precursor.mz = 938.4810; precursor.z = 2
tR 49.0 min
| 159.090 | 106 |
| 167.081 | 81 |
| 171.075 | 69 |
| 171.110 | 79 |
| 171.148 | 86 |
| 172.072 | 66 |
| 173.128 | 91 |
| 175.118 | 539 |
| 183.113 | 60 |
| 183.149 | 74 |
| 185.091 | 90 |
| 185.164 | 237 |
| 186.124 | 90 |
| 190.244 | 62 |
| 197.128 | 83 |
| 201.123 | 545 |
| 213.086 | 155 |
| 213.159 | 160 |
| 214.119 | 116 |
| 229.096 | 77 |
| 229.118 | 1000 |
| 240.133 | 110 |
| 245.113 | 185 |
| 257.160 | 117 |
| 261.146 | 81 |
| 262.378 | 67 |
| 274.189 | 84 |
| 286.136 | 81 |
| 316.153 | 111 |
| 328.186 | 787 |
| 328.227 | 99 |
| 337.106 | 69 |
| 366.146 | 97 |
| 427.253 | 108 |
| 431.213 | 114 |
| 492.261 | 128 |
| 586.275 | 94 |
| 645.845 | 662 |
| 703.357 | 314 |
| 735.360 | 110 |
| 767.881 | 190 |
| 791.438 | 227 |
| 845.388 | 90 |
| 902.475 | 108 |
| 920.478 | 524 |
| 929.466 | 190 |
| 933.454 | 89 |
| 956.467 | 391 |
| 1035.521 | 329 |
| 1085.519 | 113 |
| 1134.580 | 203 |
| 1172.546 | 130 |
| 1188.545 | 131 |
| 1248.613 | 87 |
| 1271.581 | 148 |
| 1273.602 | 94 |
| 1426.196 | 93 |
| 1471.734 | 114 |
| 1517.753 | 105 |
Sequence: LVEEN[+0.9840]RVDESVLSMVR, probability 0.99
Modifications: deamidation on N5
Calculated monoisotopic mass: 1874.9408 Da
Precursor error: +3.6 ppm
Matched intensity: 64%
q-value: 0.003
Peak annotations: y1+ (175.118) | y2+ (274.189) | y4+ (492.261) | y7+ (791.438) | y8+ (920.478) | y9+ (1035.521) | y10+ (1134.580) | y11++ (645.845) | y12++ (703.357) | y13++ (767.881) | b2+ (213.159) | b5+ (586.275) | b8+ (956.467) | b9+ (1085.519) | b10+ (1172.546) | b13+ (1471.734) | y2-NH3+ (257.160) | y8-H2O+ (902.475) | y13-NH3+ (1517.753) | a2+ (185.164) | precursor-H2O++ (929.466) | int. LS-CO (173.128) | int. LS-H2O (183.113) | int. LS (201.123) | int. VE (229.118) | int. ESV (316.153)

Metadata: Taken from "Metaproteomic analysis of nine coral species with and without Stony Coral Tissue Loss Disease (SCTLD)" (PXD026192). The digesting enzyme was trypsin. Acquisition was done on Orbitrap Fusion Lumos.